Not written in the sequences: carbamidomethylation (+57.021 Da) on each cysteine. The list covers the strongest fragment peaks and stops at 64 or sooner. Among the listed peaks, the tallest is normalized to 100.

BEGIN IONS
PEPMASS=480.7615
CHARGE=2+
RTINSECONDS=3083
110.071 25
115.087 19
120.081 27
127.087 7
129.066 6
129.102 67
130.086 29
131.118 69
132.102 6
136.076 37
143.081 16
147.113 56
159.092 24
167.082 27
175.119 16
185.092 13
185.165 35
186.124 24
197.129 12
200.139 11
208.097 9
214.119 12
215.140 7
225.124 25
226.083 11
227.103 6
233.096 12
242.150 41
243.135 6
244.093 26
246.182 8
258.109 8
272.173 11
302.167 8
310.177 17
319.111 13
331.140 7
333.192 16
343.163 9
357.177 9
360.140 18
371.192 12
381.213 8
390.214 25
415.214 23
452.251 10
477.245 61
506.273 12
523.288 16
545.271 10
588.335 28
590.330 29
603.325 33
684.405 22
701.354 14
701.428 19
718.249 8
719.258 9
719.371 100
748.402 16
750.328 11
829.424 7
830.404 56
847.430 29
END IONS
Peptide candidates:
- LQEISGWK (0.99)
Chemical formula: C44H69N11O13 | Calculated mass: 959.5076 Da | Error: +0.8 ppm | Share of listed intensity explained: 46% | Cleavages seen: 7 of 7 | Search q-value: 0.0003 | Neutral mass: 959.508 Da | Order taken from the database: none
Interpreted peaks:
- 719.371: y6
- 129.102: y1-H2O
- 477.245: y4
- 147.113: y1
- 830.404: y7-NH3
- 242.150: b2
- 590.330: y5
- 130.086: y1-NH3
- 847.430: y7
- 225.124: b2-NH3
- 390.214: y3
- 159.092: imm. W
- 415.214: y7-H2O(2+)
- 333.192: y2
- 371.192: b3
- 258.109: QE internal
- 331.140: SGW internal
- 215.140: EI-CO internal
- 829.424: y7-H2O
- 243.135: EI internal

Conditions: Digestion of the proteins employed trypsin. The mass spectrometer used was Orbitrap Exploris 480, with HCD as the fragmentation method.